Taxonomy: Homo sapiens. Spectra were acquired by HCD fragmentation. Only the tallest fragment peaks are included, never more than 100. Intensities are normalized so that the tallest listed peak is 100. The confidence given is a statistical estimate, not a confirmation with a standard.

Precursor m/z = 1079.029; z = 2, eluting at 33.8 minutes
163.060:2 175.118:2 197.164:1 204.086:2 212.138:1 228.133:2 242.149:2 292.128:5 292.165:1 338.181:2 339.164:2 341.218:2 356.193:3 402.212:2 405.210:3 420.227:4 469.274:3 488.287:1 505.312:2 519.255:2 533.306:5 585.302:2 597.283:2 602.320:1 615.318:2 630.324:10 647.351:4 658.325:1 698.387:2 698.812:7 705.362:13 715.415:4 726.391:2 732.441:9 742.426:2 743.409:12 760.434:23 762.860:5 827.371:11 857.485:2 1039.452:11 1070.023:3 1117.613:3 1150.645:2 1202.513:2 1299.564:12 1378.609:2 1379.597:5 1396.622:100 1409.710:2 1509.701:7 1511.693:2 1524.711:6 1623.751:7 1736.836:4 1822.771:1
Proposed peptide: KYQLNLPPYPDTEC[Carbamidomethyl]VYR isolated at M+1 (90%)
Monoisotopic mass: 2155.0408 Da
Bonds covered: 12 of 16
From protein: NAD(P)H-hydrate epimerase (NAXE, Q8NCW5)
Species: Homo sapiens
Observed mass: 2156.043 Da (M+1 peak)
Order not fixed by the main ion series: K1-Y2, P10-D11, T12-E13, C14-V15
Identified fragments:
| m/z | ion |
|---|---|
| 1396.622 | y(11) |
| 760.434 | b(6) |
| 1299.564 | y(10) |
| 743.409 | b(6)-NH3 |
| 827.371 | y(6) |
| 1039.452 | y(8) |
| 630.324 | b(5)-NH3 |
| 732.441 | a(6) |
| 698.812 | y(11) 2+ |
| 1509.701 | y(12) |
| 1623.751 | y(13) |
| 533.306 | b(4) |
| 1379.597 | y(11)-NH3 |
| 292.128 | int(YQ) |
| 647.351 | b(5) |
| 420.227 | b(3) |
| 1736.836 | y(14) |
| 469.274 | int(QLNL) |
| 1070.023 | precursor-NH3 2+ |
| 1117.613 | b(9) |
| 405.210 | int(YQL) |
| 356.193 | int(QLN) |
| 597.283 | y(4) |
| 242.149 | int(QL) |
| 1378.609 | y(11)-H2O |
| 505.312 | a(4) |
| 742.426 | b(6)-H2O |
| 175.118 | y(1) |
| 228.133 | int(LN) |
| 857.485 | b(7) |
| 1202.513 | y(9) |
| 402.212 | b(3)-H2O |
| 519.255 | int(YQLN) |
| 341.218 | int(LNL) |
| 338.181 | y(2) |
| 292.165 | b(2) |